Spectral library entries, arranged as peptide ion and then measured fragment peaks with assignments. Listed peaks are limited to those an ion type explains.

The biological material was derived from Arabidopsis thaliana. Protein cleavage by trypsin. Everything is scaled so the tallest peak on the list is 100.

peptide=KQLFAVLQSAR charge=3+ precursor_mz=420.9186
158.092	7	y1-NH3
175.118	22	y1
222.121	9	y4-H2O^2+
229.130	5	y2-NH3
240.134	14	b2-NH3
242.149	11	internal QL
246.156	8	y2
257.161	4	b2
261.159	17	internal LF
287.668	7	y5^2+
316.162	5	y3-NH3
332.196	6	internal LFA
333.188	49	y3
370.245	7	b3
431.265	4	internal LFAV
443.236	16	y4-H2O
444.222	26	y4-NH3
461.247	100	y4
517.313	11	b4
557.307	4	y5-NH3
571.329	6	b5-NH3
574.331	63	y5
588.351	50	b5
659.426	5	a6
670.399	5	b6-NH3
673.401	6	y6
687.419	43	b6
Match probability: 0.99

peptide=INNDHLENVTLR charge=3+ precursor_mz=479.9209
175.119	32	y1
288.204	12	y2
389.251	26	y3
488.316	12	y4
491.278	21	y8^2+
597.304	11	y10-NH3^2+
602.362	15	y5
605.811	29	y10^2+
654.321	46	y11-NH3^2+
662.834	100	y11^2+
731.404	39	y6
844.490	29	y7
Match probability: 0.99

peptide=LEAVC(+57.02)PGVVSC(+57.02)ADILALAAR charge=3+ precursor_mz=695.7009
175.119	36	y1
246.155	37	y2
430.276	46	y4
501.314	100	y5
614.397	51	y6
756.905	32	y15^2+
826.409	43	b8
842.505	38	y8
913.552	46	y9
1073.585	32	y10
1160.625	40	y11
Match probability: 0.99

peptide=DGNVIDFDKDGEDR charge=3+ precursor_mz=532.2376
145.060	16	a2
173.055	15	b2
175.119	43	y1
185.164	19	internal VI-CO
213.160	12	internal VI
273.120	14	y2-NH3
287.099	35	b3
358.171	13	a4
386.168	16	b4
476.207	22	y4
491.214	31	y8^2+
548.732	80	y9^2+
591.234	20	y5
605.274	100	y10^2+
654.806	24	y11^2+
711.830	21	y12^2+
719.334	13	y6
834.366	14	y7
Match probability: 0.99